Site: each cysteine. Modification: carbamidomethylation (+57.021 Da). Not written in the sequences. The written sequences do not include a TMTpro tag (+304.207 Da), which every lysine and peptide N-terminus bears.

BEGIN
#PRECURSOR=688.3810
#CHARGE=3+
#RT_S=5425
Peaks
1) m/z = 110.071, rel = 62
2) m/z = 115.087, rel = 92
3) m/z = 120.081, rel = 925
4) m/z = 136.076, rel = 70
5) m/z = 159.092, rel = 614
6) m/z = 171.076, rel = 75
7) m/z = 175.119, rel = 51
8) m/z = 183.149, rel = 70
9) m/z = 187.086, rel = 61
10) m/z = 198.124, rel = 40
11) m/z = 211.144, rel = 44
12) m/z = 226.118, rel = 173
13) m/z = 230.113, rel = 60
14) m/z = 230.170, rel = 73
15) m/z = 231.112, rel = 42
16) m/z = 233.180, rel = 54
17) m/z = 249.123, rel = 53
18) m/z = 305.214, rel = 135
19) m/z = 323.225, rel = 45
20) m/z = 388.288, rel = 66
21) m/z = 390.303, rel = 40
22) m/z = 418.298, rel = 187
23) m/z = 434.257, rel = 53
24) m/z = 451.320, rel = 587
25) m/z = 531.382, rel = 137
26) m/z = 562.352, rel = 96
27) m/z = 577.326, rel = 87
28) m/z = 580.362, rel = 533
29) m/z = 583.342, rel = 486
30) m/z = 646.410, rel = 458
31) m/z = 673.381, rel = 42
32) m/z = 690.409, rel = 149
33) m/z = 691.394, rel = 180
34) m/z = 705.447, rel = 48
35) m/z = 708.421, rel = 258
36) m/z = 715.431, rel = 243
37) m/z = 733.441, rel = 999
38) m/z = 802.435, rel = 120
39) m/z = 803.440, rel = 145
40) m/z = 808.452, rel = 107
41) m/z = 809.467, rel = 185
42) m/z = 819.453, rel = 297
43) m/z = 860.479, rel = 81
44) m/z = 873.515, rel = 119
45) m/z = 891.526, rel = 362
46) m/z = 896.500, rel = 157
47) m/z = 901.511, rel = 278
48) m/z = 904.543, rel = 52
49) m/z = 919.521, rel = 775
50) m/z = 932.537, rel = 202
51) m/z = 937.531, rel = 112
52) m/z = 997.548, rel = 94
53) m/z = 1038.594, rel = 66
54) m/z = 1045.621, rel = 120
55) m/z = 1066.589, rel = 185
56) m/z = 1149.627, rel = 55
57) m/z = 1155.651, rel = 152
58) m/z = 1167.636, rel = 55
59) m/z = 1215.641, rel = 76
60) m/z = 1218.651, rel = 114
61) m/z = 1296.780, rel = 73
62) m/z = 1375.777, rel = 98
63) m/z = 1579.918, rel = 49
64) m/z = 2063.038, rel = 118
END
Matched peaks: 451.320 (y1 +K); 580.362 (y2 +E); 708.421 (y3 +Q); 809.467 (y4 +T); 896.500 (y5 +S); 997.548 (y6 +T); 418.298 (b1 +L); 531.382 (b2 +L); 646.410 (b3 +D); 733.441 (b4 +S); 919.521 (b5 +W); 1066.589 (b6 +F); 1167.636 (b7 +T); 562.352 (y2-H2O); 690.409 (y3-H2O); 691.394 (y3-NH3); 715.431 (b4-H2O); 901.511 (b5-H2O); 1149.627 (b7-H2O); 390.303 (a1); 705.447 (a4); 891.526 (a5); 1038.594 (a6); 230.113 (TQ internal); 231.112 (FT-H2O internal); 249.123 (FT internal); 120.081 (Imm-F); 159.092 (Imm-W); 305.214 (cleaved tag)
Likeliest peptide: LLDSWFTSTQEK 0.99
Mass error: -1.0 ppm | Bonds covered: 11 of 11 | Protein match: Protein jagunal homolog 1 (Jagn1, Q4KM64) | Location: 169-180 | Species: Rattus norvegicus | Neutral mass: 2062.121 Da | Order not shown by the fragments: none

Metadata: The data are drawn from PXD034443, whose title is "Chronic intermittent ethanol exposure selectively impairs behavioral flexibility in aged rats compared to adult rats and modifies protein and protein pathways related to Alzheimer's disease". Taxon: Rattus norvegicus. Experimental condition: material: hippocampus; time: aged (70 weeks old at start); tmt mix: ethanol gavage and water gavage rats; fraction: 16. enzyme=trypsin. The mass spectrometer used for acquisition was Q Exactive HF.